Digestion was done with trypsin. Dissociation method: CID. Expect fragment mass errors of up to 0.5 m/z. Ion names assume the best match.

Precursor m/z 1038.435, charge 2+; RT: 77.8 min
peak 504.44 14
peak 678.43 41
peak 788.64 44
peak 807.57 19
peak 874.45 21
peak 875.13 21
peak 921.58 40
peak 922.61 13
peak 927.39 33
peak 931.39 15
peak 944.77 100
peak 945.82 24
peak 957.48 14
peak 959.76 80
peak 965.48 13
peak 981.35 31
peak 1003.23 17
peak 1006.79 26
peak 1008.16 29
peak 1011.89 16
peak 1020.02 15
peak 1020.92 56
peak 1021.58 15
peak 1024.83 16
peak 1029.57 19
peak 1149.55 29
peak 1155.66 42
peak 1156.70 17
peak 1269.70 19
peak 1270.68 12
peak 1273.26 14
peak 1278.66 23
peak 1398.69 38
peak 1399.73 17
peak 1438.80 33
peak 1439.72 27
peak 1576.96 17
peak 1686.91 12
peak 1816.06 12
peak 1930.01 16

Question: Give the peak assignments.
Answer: 504.44 [y4] | 678.43 [y5 +C[Propionamide]] | 807.57 [y6 +E] | 921.58 [y7 +N] | 1149.55 [y9 +DI] | 1278.66 [y10 +E] | 1438.80 [y11 +C[Carbamidomethyl]] | 788.64 [y12++ +H] | 874.45 [y14++ +GD] | 959.76 [y16++ +GL] | 1003.23 [y17++ +S] | 927.39 [b9] | 1155.66 [b11 +DI] | 1269.70 [b12 +N] | 1398.69 [b13 +E] | 1930.01 [b17] | 965.48 [b17++] | 1029.57 [parent-H2O++] | 922.61 [y7 iso1] | 1156.70 [b11 iso1] | 1270.68 [b12 iso1] | 1399.73 [b13 iso1] | 1439.72 [y11 iso1]

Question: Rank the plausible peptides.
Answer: {"ASGLGDHC[Carbamidomethyl]EDINEC[Propionamide]LEDK": "85%"}

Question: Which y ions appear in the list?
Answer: y4, y5, y6, y7, y9, y10, y11, y12, y14, y16 and y17.